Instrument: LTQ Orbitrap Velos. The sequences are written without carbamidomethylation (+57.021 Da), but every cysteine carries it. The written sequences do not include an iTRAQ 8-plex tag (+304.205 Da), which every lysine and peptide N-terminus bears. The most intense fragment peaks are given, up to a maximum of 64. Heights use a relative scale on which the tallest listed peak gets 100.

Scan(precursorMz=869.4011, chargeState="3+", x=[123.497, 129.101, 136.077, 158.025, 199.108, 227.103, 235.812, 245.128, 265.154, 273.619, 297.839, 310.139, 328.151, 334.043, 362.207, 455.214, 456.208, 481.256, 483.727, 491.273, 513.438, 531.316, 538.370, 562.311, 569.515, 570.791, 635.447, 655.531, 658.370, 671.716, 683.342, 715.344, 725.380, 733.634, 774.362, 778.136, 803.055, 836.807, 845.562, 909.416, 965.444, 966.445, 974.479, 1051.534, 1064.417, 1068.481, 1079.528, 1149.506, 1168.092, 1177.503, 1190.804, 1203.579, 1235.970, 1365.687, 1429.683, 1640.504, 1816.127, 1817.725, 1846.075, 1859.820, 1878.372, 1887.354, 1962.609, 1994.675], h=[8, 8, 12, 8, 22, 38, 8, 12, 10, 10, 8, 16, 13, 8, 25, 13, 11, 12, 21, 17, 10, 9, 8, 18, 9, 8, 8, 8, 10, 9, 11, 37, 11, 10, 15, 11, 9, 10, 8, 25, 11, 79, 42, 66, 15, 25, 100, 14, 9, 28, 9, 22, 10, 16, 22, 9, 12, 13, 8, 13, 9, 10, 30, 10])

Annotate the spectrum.
ion	m/z
b8-H3PO4	1079.528
b7-H3PO4	966.445
y8	974.479
internal-PE	227.103
y12++	715.344
b8	1177.503
b6-H3PO4	909.416
y3	362.207
y10	1203.579
y12	1429.683
internal-PE-CO	199.108
b3	562.311
b2	491.273
internal-PET-H2O	310.139
y12-CH4SO	1365.687
b7	1064.417
y6	774.362
a8	1149.506
internal-PET	328.151
y4-H2O	481.256
imm Y	136.077
internal-PF	245.128
b4	725.380
y12-CH4SO++	683.342
internal-PETQ	456.208
y2	265.154

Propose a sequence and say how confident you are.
{"GEAYS(ph)DGLPETQSLM(ox)QHPFV": "99%"}

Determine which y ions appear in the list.
y2, y3, y6, y8, y10 and y12.

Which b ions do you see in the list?
b2, b3, b4, b7 and b8.

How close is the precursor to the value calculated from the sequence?
The calculated m/z comes out at 869.3978, for an error of +3.8 ppm.